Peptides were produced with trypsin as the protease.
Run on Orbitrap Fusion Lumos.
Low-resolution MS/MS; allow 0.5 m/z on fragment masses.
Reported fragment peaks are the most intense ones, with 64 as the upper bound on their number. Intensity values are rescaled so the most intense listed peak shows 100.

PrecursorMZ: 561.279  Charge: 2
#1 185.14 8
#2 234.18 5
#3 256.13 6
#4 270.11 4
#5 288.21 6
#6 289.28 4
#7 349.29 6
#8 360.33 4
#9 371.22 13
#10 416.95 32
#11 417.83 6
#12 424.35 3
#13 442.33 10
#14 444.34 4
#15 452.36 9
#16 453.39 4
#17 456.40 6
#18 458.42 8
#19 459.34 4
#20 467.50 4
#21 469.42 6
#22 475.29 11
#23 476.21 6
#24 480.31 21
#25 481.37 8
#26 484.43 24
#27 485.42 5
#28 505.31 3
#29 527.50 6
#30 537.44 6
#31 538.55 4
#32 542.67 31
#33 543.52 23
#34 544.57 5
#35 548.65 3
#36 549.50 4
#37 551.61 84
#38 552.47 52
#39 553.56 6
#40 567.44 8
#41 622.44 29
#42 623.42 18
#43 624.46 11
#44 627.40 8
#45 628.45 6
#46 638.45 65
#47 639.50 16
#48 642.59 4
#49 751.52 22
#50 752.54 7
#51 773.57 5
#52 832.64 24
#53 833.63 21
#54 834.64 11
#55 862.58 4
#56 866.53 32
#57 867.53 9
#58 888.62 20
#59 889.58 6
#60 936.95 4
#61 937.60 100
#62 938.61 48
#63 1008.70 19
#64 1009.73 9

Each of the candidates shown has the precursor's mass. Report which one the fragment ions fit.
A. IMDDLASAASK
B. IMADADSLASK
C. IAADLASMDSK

It is C, IAADLASMDSK. Series b and y, matched ions: 5 for A, 5 for B and 17 for C.

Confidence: near certain
Peaks accounted for:
y2 234.18
y3 349.29
y4 480.31
y5 567.44
y6 638.45
y7 751.52
y8 866.53
y9 937.60
y9^2 469.42
y10 1008.70
b2 185.14
b4 371.22
b5 484.43
b7 642.59
b8 773.57
b9 888.62
b6-H2O 537.44
a5 456.40
a6 527.50
y4 iso1 481.37
b5 iso1 485.42
y6 iso1 639.50
y7 iso1 752.54
y8 iso1 867.53
b9 iso1 889.58
y9 iso1 938.61
y10 iso1 1009.73